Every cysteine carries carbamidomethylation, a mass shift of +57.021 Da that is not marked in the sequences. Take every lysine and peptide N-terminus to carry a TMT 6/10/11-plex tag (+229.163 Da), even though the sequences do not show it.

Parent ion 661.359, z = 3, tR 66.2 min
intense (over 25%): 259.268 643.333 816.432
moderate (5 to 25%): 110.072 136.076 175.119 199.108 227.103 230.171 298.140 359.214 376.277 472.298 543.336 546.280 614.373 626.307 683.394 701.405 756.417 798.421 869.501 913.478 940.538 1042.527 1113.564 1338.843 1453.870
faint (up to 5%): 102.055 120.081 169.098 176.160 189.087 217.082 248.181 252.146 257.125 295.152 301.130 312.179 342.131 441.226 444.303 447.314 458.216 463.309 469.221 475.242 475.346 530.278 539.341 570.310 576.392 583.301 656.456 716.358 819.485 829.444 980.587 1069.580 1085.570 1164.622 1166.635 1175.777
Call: EIAASDPEALIPAYHR
Probability: 0.99
Mods: only the fixed ones | Matched intensity: 77% | Bonds covered: 15 of 15 | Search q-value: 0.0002
Peak annotations: imm. E 102.055; imm. H 110.072; imm. Y 136.076; int. PA 169.098; y1 175.119; int. PE-CO 199.108; int. PE 227.103; intact tag 230.171; y2-NH3 295.152; int. PEA 298.140; int. YH 301.130; y2 312.179; int. DPE 342.131; b1 359.214; a2 444.303; y3-NH3 458.216; int. PAYH 469.221; b2 472.298; y3 475.242; b3 543.336; y4 546.280; b4 614.373; y5-NH3 626.307; y5 643.333; b5-H2O 683.394; b5 701.405; y6 756.417; b6-H2O 798.421; b6 816.432; y7 869.501; b7 913.478; y8 940.538; b8 1042.527; y9 1069.580; a9 1085.570; b9 1113.564; y10 1166.635

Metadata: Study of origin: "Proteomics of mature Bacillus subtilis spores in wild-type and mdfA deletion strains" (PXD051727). Sample: Bacillus subtilis PY79. The sample: strain: PY79; material: mature spores; extract: high pH reversed-phase peptide fraction; fraction: 2. Digest: trypsin. MS used: Orbitrap Fusion.